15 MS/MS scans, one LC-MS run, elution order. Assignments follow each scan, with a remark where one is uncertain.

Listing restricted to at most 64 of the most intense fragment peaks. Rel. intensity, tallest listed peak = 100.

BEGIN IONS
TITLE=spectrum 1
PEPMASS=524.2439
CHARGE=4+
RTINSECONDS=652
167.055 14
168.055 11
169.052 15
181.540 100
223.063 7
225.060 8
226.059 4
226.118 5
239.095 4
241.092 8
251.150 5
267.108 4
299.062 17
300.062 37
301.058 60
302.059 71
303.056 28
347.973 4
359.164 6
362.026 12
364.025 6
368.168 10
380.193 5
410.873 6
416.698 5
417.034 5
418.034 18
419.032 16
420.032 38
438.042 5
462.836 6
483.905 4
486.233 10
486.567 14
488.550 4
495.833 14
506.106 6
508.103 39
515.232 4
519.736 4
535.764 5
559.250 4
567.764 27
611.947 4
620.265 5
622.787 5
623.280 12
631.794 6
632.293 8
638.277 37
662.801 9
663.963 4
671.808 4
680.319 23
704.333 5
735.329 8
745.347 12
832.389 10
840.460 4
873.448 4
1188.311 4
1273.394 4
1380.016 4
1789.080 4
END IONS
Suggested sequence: LHEEEPPQNM[Oxidation]KPQSGNDK
Match confidence: fairly high
Peak identities:
745.347  y7+
873.448  y8+
567.764  y10++
631.794  y11++
680.319  y12++
486.233  y13+++
251.150  b2+
380.193  b3+
638.277  b5+
735.329  b6+
368.168  b6++
832.389  b7+
416.698  b7++
535.764  y10-CH4SO++
559.250  y10-NH3++
622.787  y11-H2O++
623.280  y11-NH3++
671.808  y12-NH3++
620.265  b5-H2O+
359.164  b6-H2O++
486.567  y13+++ isotope
632.293  y11++ isotope

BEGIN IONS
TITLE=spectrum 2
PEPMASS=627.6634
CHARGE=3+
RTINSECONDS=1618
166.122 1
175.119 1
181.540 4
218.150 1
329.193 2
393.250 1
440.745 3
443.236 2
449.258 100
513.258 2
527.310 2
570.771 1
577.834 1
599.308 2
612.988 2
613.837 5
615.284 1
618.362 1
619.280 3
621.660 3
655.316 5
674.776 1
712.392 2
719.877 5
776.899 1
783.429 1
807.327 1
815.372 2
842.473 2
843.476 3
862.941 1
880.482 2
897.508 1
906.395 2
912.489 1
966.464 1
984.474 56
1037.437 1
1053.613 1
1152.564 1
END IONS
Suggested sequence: ATNRPDTLDPALMRPGR
Match confidence: fairly high
Peak identities:
175.119  y1+
329.193  y3+
897.508  y8+
449.258  y8++
613.837  y11++
719.877  y13++
443.236  b4+
655.316  b6+
984.474  b9+
1152.564  b11+
776.899  b14++
599.308  y5-NH3+
712.392  y6-NH3+
783.429  y7-NH3+
880.482  y8-NH3+
440.745  y8-NH3++
966.464  b9-H2O+
621.660  parent-H2O+++

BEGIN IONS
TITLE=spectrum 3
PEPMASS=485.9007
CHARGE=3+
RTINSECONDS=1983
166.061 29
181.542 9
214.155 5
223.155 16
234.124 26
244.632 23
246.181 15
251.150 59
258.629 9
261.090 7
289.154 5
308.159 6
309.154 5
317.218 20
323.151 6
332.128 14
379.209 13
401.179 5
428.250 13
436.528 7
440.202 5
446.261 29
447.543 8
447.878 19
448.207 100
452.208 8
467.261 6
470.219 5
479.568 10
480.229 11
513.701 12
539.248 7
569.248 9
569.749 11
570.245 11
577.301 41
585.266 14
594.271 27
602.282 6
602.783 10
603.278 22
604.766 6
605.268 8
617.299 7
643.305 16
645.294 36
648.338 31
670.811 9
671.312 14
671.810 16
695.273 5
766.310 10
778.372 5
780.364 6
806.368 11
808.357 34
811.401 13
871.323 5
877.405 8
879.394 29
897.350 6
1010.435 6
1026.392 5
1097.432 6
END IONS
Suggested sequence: IHQIEYAMEAVK, carrying an aluminium ion in place of three protons (+23.958 Da) at an undetermined site
Match confidence: fairly high
Peak identities:
246.181  y2+
317.218  y3+
446.261  y4+
577.301  y5+
289.154  y5++
648.338  y6+
811.401  y7+
539.248  y9++
603.278  y10++
671.810  y11++
448.207  y11+++
251.150  b2+
379.209  b3+
645.294  b5+
323.151  b5++
808.357  b6+
879.394  b7+
440.202  b7++
1010.435  b8+
570.245  b9++
428.250  y4-H2O+
594.271  y10-H2O++
223.155  a2+
617.299  a5+
780.364  a6+
480.229  parent-NH3+++
261.090  internal-ME
332.128  internal-AME

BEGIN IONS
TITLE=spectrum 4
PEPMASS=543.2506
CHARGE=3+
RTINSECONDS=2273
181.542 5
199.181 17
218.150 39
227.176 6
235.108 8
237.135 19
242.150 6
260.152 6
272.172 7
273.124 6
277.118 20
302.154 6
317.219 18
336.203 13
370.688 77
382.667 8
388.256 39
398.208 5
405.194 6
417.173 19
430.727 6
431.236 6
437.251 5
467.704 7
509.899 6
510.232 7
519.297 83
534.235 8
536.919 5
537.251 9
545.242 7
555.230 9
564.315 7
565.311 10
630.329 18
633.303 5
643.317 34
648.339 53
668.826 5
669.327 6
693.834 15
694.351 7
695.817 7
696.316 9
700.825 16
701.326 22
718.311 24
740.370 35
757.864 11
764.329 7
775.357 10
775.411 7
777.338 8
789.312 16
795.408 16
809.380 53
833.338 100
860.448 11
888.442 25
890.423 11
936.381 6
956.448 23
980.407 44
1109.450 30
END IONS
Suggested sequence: VHVTQEDFEMAVAK with an aluminium ion in place of three protons (+23.958 Da); the site is not settled
Match confidence: fairly high
Peak identities:
218.150  y2+
317.219  y3+
388.256  y4+
519.297  y5+
260.152  y5++
648.339  y6+
795.408  y7+
398.208  y7++
696.316  y12++
237.135  b2+
336.203  b3+
437.251  b4+
565.311  b5+
718.311  b6+
833.338  b7+
417.173  b7++
980.407  b8+
1109.450  b9+
555.230  b9++
630.329  y6-H2O+
537.251  parent-H2O+++
242.150  internal-AVA
277.118  internal-FE
302.154  internal-MAV

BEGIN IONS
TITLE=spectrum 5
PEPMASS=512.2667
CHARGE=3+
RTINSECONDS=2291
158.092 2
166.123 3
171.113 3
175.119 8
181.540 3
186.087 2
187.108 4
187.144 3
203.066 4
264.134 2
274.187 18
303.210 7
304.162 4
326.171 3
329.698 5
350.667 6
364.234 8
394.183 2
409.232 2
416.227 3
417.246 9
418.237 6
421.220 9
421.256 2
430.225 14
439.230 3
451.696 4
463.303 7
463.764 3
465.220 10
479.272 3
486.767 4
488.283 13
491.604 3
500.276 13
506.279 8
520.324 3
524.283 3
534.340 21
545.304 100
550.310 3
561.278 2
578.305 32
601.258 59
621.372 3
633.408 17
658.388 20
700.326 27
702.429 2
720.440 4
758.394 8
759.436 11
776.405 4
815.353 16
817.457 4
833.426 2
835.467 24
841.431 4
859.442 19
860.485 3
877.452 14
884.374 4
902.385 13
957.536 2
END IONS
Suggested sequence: LLHVAVSDVN[Ammonia-loss]DDVR
Match confidence: medium
Peak identities:
175.119  y1+
274.187  y2+
601.258  y5+
700.326  y6+
350.667  y6++
815.353  y7+
902.385  y8+
451.696  y8++
364.234  b3+
463.303  b4+
534.340  b5+
633.408  b6+
720.440  b7+
835.467  b8+
418.237  b8++
158.092  y1-NH3+
884.374  y8-H2O+
702.429  b7-H2O+
817.457  b8-H2O+
409.232  b8-H2O++
421.256  internal-LHVA

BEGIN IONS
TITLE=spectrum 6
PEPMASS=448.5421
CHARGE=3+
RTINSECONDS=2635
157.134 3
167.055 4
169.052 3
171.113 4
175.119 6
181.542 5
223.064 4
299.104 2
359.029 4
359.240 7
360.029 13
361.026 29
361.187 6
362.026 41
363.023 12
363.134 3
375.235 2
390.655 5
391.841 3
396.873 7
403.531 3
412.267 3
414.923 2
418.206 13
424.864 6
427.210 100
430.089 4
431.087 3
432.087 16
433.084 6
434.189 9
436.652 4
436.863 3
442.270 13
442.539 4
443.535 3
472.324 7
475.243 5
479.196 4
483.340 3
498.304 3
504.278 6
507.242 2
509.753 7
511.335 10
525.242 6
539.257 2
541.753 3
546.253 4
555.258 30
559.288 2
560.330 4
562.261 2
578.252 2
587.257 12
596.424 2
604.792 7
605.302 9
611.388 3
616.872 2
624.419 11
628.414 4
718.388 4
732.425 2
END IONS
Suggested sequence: AVC[Carbamidomethyl]VEAGM[Oxidation]IALR plus a calcium ion in place of two protons (+37.947 Da), site not determined
Match confidence: low
Peak identities:
175.119  y1+
359.240  y3+
472.324  y4+
507.242  y9++
587.257  y10++
391.841  y10+++
424.864  y11+++
171.113  b2+
475.243  y9-CH4SO++
555.258  y10-CH4SO++
578.252  y10-H2O++
427.210  parent-CH4SO+++
442.539  parent-H2O+++

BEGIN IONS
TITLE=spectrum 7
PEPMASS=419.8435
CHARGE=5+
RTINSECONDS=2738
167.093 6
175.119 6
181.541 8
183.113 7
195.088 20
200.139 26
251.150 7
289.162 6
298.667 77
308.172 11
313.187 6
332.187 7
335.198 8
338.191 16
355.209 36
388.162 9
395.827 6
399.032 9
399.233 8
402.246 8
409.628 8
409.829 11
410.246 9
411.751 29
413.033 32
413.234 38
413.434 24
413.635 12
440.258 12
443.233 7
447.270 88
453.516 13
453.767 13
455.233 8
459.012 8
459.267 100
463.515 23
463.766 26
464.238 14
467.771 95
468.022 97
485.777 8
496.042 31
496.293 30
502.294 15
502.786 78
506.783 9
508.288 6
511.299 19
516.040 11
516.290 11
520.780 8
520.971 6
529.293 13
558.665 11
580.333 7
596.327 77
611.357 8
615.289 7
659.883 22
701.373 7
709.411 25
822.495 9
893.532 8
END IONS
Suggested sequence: NLGHLNKPSIQALIHGLNR
Match confidence: high
Peak identities:
175.119  y1+
289.162  y2+
402.246  y3+
459.267  y4+
596.327  y5+
298.667  y5++
709.411  y6+
355.209  y6++
822.495  y7+
411.751  y7++
893.532  y8+
447.270  y8++
511.299  y9++
611.357  y11++
659.883  y12++
440.258  y12+++
520.971  y14+++
558.665  y15+++
502.786  y9-NH3++
529.293  b10-NH3++
200.139  a2+
167.093  internal-GH-CO
195.088  internal-GH
251.150  internal-HL
308.172  internal-LGH
313.187  internal-KPS

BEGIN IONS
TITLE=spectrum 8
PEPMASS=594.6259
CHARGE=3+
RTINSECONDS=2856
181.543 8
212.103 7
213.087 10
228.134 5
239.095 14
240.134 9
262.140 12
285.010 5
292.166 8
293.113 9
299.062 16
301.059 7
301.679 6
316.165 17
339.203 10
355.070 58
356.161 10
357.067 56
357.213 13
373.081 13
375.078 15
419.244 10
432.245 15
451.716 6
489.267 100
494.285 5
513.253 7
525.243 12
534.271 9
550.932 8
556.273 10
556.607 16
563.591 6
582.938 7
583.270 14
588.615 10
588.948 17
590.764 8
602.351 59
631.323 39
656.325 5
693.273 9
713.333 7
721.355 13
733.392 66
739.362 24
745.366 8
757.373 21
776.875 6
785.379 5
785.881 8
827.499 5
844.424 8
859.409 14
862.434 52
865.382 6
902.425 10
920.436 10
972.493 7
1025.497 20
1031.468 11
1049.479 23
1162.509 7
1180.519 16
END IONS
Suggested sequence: EKVPDSTYEMIGGLDK
Match confidence: high
Peak identities:
262.140  y2+
432.245  y4+
489.267  y5+
602.351  y6+
301.679  y6++
733.392  y7+
862.434  y8+
1025.497  y9+
513.253  y9++
713.333  y13++
357.213  b3+
656.325  b6+
757.373  b7+
920.436  b8+
1049.479  b9+
525.243  b9++
1180.519  b10+
590.764  b10++
844.424  y8-H2O+
240.134  b2-H2O+
339.203  b3-H2O+
739.362  b7-H2O+
902.425  b8-H2O+
451.716  b8-H2O++
1031.468  b9-H2O+
1162.509  b10-H2O+
588.948  parent-NH3+++
213.087  internal-PD
228.134  internal-IGG
293.113  internal-YE
693.273  internal-PDSTYE

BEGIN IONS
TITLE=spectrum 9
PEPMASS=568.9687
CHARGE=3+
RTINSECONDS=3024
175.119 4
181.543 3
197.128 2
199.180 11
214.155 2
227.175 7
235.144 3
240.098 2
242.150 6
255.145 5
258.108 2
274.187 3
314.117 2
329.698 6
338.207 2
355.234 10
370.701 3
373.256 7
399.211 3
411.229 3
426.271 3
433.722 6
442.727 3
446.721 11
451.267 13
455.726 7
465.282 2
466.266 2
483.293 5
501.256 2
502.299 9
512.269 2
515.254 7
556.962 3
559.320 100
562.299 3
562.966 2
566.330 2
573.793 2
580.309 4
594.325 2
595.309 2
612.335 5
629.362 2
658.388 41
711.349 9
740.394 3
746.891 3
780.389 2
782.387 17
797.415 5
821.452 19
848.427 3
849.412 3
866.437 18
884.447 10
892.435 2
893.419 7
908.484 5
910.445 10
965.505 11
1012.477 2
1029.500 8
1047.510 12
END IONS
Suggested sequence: QLLQEQGSYVGEVVR
Match confidence: high
Peak identities:
175.119  y1+
274.187  y2+
373.256  y3+
502.299  y4+
559.320  y5+
658.388  y6+
329.698  y6++
821.452  y7+
411.229  y7++
908.484  y8+
965.505  y9+
242.150  b2+
355.234  b3+
483.293  b4+
612.335  b5+
740.394  b6+
797.415  b7+
884.447  b8+
1047.510  b9+
338.207  b3-NH3+
465.282  b4-H2O+
466.266  b4-NH3+
594.325  b5-H2O+
595.309  b5-NH3+
780.389  b7-NH3+
866.437  b8-H2O+
1029.500  b9-H2O+
214.155  a2+
562.966  parent-H2O+++
199.180  internal-LL-CO
227.175  internal-LL
240.098  internal-QE-H2O
258.108  internal-QE

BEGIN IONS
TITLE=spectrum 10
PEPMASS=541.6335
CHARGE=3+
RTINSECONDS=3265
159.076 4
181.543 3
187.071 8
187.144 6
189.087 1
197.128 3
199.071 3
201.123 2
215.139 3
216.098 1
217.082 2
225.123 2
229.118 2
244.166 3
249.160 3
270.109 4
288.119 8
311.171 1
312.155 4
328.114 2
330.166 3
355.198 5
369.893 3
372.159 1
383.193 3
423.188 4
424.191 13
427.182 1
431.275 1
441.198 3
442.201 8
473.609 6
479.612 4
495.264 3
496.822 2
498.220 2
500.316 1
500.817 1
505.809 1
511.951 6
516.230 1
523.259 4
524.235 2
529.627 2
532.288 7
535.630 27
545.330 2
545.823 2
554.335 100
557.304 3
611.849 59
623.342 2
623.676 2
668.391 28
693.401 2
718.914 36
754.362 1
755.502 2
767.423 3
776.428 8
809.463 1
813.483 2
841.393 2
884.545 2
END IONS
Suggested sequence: ADTLDPALLRPGRLD
Match confidence: high
Peak identities:
557.304  y5+
505.809  y9++
554.335  y10++
611.849  y11++
668.391  y12++
718.914  y13++
479.612  y13+++
776.428  y14++
187.071  b2+
288.119  b3+
516.230  b5+
229.118  y2-H2O+
809.463  y7-NH3+
545.330  y10-H2O++
545.823  y10-NH3++
767.423  y14-H2O++
270.109  b3-H2O+
383.193  b4-H2O+
498.220  b5-H2O+
159.076  a2+
535.630  parent-H2O+++
187.144  internal-TL-CO
189.087  internal-DT-CO
197.128  internal-TL-H2O
199.071  internal-DT-H2O
215.139  internal-TL
217.082  internal-DT
312.155  internal-DTL-H2O
330.166  internal-DTL

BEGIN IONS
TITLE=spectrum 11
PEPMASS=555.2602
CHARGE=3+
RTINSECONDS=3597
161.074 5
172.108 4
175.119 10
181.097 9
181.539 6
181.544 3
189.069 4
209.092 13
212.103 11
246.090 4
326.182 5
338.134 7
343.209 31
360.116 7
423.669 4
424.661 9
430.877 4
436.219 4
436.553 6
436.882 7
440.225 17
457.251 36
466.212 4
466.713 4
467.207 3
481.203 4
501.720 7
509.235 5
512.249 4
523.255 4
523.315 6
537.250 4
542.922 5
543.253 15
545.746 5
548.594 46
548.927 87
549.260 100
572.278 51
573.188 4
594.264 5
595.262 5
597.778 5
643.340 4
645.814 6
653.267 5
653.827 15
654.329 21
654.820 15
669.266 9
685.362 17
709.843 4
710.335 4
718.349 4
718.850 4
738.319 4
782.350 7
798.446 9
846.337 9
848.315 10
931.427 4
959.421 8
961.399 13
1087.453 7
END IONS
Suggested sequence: EPEPNFQLLDNPAR, carrying an aluminium ion in place of three protons (+23.958 Da) at an undetermined site
Match confidence: low
Peak identities:
175.119  y1+
343.209  y3+
172.108  y3++
457.251  y4+
572.278  y5+
685.362  y6+
798.446  y7+
512.249  y13+++
326.182  y3-NH3+
440.225  y4-NH3+
710.335  y12-H2O++
209.092  b2-H2O+
573.188  b5-H2O+
848.315  b7-H2O+
961.399  b8-H2O+
549.260  parent-H2O+++
212.103  internal-PN

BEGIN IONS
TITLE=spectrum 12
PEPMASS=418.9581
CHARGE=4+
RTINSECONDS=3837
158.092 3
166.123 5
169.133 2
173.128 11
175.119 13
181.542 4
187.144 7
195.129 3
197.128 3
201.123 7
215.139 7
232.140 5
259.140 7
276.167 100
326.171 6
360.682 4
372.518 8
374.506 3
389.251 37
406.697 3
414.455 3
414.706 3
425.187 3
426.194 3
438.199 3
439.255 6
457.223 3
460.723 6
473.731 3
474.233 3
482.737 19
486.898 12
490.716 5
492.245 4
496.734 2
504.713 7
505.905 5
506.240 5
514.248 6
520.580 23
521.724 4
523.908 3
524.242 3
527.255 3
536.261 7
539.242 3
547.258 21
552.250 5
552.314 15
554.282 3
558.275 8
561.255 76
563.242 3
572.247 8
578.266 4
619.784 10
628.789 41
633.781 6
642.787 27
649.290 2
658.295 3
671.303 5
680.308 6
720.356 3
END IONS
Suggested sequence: LTVEDPVTVEYITR + a calcium ion in place of two protons (+37.947 Da) (site open)
Match confidence: fairly high
Peak identities:
175.119  y1+
276.167  y2+
389.251  y3+
195.129  y3++
552.314  y4+
680.308  y11++
215.139  b2+
558.275  b5+
158.092  y1-NH3+
259.140  y2-NH3+
671.303  y11-H2O++
197.128  b2-H2O+
187.144  a2+
414.455  parent-H2O++++
414.706  parent-NH3++++

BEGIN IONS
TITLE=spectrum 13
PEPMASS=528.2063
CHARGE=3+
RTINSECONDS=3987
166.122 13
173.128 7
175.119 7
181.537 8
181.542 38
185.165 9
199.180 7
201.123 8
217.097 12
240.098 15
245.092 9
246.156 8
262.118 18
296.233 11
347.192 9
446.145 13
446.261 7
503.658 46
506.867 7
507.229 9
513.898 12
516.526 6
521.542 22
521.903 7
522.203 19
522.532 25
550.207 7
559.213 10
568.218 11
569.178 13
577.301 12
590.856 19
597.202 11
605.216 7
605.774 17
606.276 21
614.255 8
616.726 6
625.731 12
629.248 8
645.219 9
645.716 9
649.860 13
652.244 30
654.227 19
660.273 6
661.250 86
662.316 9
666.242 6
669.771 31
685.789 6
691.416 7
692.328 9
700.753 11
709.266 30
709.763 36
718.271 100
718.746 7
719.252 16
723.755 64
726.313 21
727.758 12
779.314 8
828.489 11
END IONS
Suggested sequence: FNADEFEDMVAEK, carrying a calcium ion in place of two protons (+37.947 Da) at an undetermined site
Match confidence: fairly high
Peak identities:
347.192  y3+
446.261  y4+
577.301  y5+
692.328  y6+
568.218  y9++
625.731  y10++
661.250  y11++
718.271  y12++
262.118  b2+
616.726  y10-H2O++
652.244  y11-H2O++
709.266  y12-H2O++
709.763  y12-NH3++
245.092  b2-NH3+
559.213  b5-H2O+
522.203  parent-H2O+++
522.532  parent-NH3+++

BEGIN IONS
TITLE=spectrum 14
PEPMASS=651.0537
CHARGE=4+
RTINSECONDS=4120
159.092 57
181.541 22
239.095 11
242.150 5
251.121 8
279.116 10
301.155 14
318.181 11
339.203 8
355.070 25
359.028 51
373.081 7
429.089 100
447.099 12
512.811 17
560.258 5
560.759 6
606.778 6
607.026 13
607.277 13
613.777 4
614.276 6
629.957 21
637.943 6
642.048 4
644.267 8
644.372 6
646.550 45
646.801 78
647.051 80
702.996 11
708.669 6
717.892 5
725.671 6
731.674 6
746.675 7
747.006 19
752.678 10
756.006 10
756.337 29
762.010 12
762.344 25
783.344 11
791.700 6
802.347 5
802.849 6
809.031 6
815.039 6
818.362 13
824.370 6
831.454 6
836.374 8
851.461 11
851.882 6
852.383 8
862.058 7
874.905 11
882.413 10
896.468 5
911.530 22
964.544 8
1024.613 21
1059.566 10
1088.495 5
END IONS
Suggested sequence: QTGRPEMVVGWYHSHPGFGC[Carbamidomethyl]WL
Match confidence: low
Peak identities:
318.181  y2+
836.374  y7+
802.347  y13++
851.882  y14++
708.669  b19+++
762.010  b20+++
783.344  b7-NH3+
882.413  b8-NH3+
874.905  b15-NH3++
646.550  parent-H2O++++
646.801  parent-NH3++++
159.092  immonium W
647.051  parent-NH3++++ isotope
762.344  b20+++ isotope
802.849  y13++ isotope
852.383  y14++ isotope

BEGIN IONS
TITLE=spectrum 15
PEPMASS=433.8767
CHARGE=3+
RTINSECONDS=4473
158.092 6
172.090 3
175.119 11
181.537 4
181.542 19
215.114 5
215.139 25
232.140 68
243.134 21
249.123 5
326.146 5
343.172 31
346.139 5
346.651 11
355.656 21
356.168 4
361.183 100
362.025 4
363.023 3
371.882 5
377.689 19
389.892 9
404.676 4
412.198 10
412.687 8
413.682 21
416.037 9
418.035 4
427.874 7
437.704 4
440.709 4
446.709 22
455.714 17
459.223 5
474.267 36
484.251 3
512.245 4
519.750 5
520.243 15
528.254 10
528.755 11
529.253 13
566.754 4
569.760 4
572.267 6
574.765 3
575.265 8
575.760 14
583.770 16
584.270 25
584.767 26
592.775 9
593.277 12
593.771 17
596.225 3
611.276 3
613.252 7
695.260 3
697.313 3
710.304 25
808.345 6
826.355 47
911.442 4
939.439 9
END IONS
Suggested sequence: IEFSLPDLEGR and an aluminium ion in place of three protons (+23.958 Da), position not fixed by the fragments
Match confidence: fairly high
Peak identities:
175.119  y1+
232.140  y2+
361.183  y3+
474.267  y4+
613.252  y5+
710.304  y6+
355.656  y6++
412.198  y7++
455.714  y8++
529.253  y9++
593.771  y10++
243.134  b2+
826.355  b7+
939.439  b8+
158.092  y1-NH3+
215.114  y2-NH3+
343.172  y3-H2O+
172.090  y3-H2O++
596.225  y5-NH3+
346.651  y6-H2O++
446.709  y8-H2O++
520.243  y9-H2O++
584.767  y10-H2O++
459.223  b4-H2O+
808.345  b7-H2O+
215.139  a2+
911.442  a8+
427.874  parent-H2O+++

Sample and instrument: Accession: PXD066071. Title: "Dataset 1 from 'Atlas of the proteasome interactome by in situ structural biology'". Sample organism: Homo sapiens. Sample conditions: treatment: in situ SDA crosslinking with UV; fraction: SEC fraction 9. Cleaved with trypsin. The peptides were measured on Orbitrap Eclipse.